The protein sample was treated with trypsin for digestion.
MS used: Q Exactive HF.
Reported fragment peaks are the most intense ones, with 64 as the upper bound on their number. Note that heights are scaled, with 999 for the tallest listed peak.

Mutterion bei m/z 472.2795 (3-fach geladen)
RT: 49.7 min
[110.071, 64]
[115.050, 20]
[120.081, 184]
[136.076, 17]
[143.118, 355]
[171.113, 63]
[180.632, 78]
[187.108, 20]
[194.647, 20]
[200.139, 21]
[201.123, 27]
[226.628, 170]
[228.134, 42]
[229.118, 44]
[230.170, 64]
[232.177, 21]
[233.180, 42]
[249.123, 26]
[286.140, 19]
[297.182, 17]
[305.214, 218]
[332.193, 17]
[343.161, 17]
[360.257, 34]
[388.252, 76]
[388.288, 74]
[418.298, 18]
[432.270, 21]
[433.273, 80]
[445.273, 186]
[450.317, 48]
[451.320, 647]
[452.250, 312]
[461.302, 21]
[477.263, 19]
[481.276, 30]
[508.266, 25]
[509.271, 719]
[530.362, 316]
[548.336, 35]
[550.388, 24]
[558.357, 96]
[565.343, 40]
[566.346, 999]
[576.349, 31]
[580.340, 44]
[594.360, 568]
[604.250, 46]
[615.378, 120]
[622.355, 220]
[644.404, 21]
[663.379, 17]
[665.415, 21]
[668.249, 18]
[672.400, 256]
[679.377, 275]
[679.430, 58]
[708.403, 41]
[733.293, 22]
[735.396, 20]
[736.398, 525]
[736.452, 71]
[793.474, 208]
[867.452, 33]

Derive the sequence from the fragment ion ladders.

A neutral mass of 1413.817 Da follows from the precursor at m/z 472.2795 with charge 3+.

y series from the C-terminal end, starting value H2O + H+ (19.018):
y1 451.320: +432.302 = K(+304.21)
y2 566.346: +115.026 = D
y3 679.430: +113.084 = L/I
y4 736.452: +57.022 = G
y5 793.474: +57.022 = G
How far from the last y ion to MH+? 621.35 = a gap (residues unknown)

b ladder from the N-terminus, baseline proton = 1.007:
b1 452.250: +451.243 = M(+15.99) with the terminal +304.21
b2 509.271: +57.021 = G
b3 622.355: +113.084 = L/I
b4 679.377: +57.022 = G
b5 736.398: +57.021 = G
Step from the last b ion to MH+ less water: 660.42 = a gap (residues unknown)

Peptide matched to the spectrum: (tmtpro)-M(ox)GIGGLDK(tmtpro), computed mass 1413.815 Da. Note that the steps do not separate L from I.

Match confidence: almost certain
Interpreted peaks:
451.320	y1
566.346	y2
679.430	y3
736.452	y4
793.474	y5
452.250	b1
509.271	b2
622.355	b3
679.377	b4
736.398	b5
548.336	y2-18
445.273	y6-17(2+)
558.357	b3-64
615.378	b4-64
672.400	b5-64
481.276	a2
594.360	a3
708.403	a5
115.050	int. GG
143.118	int. GI-28
171.113	int. GI
201.123	int. LD-28
228.134	int. GIG
229.118	int. LD
286.140	int. GLD
343.161	int. GGLD
305.214	cleaved tag